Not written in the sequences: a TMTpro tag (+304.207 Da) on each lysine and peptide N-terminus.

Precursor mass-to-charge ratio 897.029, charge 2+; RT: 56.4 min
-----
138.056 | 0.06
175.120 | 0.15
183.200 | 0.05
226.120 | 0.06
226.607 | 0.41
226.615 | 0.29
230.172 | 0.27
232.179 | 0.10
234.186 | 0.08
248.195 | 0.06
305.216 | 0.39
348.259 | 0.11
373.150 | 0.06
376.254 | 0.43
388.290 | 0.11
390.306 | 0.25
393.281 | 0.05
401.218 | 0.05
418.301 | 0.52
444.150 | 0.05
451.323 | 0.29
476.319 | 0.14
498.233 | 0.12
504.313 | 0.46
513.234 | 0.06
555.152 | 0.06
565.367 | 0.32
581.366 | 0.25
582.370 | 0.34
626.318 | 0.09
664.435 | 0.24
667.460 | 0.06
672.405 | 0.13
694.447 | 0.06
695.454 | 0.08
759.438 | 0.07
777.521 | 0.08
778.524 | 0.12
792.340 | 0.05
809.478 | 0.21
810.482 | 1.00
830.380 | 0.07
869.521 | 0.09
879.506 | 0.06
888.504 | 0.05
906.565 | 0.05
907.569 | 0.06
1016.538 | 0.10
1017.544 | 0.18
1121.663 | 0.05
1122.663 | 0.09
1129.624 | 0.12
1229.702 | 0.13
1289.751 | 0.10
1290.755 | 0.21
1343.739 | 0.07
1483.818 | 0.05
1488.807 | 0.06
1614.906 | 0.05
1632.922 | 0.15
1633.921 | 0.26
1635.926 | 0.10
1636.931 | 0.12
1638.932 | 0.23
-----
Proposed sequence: AQPASQEIVNK, 0.99
Modified residues: only the fixed ones | Molecular formula: C66[13C]14H135N17[15N]4O24
Labelled peaks:
b2	504.31
b1	376.25
whole tag	305.22
y2	565.37
y1	451.32
y3	664.44
a2	476.32
b4	672.41
b8	1129.62
a1	348.26
y9	1289.75
b7	1016.54
int PASQEI	626.32
y4	777.52
b5	759.44
int PASQE	513.23
y5 M+1	907.57
y7	1121.66
y5	906.57

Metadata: The sample is from Mus musculus. The sample: run type: fraction series; material: neocortex; fraction: basic pH fraction 64. The protease here was trypsin. Fragmentation by HCD; spectra measured on Orbitrap Exploris 480.